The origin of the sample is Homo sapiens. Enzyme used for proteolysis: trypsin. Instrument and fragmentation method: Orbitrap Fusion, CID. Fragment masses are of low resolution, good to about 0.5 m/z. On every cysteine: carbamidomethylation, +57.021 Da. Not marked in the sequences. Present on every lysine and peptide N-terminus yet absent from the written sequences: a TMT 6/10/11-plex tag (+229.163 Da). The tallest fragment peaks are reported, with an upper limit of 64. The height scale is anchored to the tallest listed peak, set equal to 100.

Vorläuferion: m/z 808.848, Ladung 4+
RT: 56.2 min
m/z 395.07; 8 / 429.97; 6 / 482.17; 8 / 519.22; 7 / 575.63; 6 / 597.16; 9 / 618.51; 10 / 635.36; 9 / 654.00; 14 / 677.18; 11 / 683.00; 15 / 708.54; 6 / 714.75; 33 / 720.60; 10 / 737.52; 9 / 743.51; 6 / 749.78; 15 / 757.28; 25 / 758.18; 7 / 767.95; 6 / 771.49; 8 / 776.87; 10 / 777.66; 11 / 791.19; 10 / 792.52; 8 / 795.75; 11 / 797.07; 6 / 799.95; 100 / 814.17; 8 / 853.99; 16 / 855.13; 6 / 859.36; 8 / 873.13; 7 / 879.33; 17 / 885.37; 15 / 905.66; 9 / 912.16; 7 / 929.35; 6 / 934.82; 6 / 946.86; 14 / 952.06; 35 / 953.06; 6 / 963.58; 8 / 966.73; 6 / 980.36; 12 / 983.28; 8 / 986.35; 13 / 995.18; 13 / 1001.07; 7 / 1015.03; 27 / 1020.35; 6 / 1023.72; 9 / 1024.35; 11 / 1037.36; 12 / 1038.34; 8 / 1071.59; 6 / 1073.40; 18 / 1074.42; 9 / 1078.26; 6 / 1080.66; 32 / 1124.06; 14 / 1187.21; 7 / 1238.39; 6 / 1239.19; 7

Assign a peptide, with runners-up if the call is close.
LGNNEACSSCHCSPVGSLSTQCDSYGR - 0.99

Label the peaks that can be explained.
952.06 = b15²⁺ | 1080.66 = b18²⁺ | 1015.03 = b17-H2O²⁺ | 757.28 = y6 | 1073.40 = y9 | 853.99 = b13²⁺ | 885.37 = y7 | 1124.06 = b19²⁺ | 986.35 = y8 | 980.36 = b16²⁺ | 1024.35 = b17²⁺ | 1074.42 = y9 13C | 597.16 = y5 | 395.07 = y3 | 482.17 = y4 | 758.18 = y6 13C

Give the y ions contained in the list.
y3, y4, y5, y6, y7, y8 and y9.